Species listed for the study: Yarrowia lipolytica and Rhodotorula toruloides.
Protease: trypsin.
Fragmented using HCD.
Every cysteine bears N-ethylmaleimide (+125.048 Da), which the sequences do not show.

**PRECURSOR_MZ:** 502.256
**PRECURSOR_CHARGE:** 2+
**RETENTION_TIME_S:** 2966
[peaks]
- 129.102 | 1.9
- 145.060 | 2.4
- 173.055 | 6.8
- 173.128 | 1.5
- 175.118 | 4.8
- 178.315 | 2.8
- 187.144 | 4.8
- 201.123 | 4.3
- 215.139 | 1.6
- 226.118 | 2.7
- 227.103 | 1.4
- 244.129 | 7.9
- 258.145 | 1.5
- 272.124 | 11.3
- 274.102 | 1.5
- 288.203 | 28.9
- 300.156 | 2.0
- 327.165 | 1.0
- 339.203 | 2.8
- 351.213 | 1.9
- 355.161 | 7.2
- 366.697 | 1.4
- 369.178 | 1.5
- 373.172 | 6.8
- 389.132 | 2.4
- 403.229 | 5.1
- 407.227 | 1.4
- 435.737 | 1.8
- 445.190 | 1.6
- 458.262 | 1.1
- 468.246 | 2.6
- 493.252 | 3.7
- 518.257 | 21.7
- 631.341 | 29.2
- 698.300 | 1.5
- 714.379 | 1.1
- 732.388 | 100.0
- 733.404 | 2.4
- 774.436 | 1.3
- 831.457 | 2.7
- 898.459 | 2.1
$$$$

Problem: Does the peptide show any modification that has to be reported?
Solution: No.

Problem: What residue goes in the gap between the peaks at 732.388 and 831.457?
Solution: The gap comes to 99.069. The residue that fits is valine (V), residue mass 99.068.

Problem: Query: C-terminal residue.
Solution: Arginine, i.e. R.

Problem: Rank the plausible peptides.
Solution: DGVTLDDIR
Estimated confidence: confident

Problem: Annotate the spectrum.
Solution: y6 = 732.39 | y5 = 631.34 | y2 = 288.20 | y4 = 518.26 | b3 = 272.12 | a3 = 244.13 | b4-H2O = 355.16 | b4 = 373.17 | b2 = 173.06 | y3 = 403.23 | int(TL-CO) = 187.14 | y1 = 175.12 | int(VT) = 201.12 | p-H2O++ = 493.25 | y7 = 831.46 | b5-H2O = 468.25 | a2 = 145.06 | y8-H2O++ = 435.74 | int(TL) = 215.14 | int(TLDD) = 445.19 | b7-H2O = 698.30 | int(VT-CO) = 173.13 | int(GVT) = 258.15 | y6++ = 366.70 | y7-H2O++ = 407.23 | y6-H2O = 714.38

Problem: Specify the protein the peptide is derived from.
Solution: Serine/threonine-protein phosphatase (YALI1_B09044g, A0A1D8N6S6, Yarrowia lipolytica), residues 342 to 350 (not unique: other genes encoding it, 4).

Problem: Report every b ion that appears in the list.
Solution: b2, b3 and b4.

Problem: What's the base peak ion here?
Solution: At m/z 732.388: y6, corresponding to the last 6 residues (TLDDIR), charge 1+.

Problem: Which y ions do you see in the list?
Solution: y1, y2, y3, y4, y5, y6 and y7.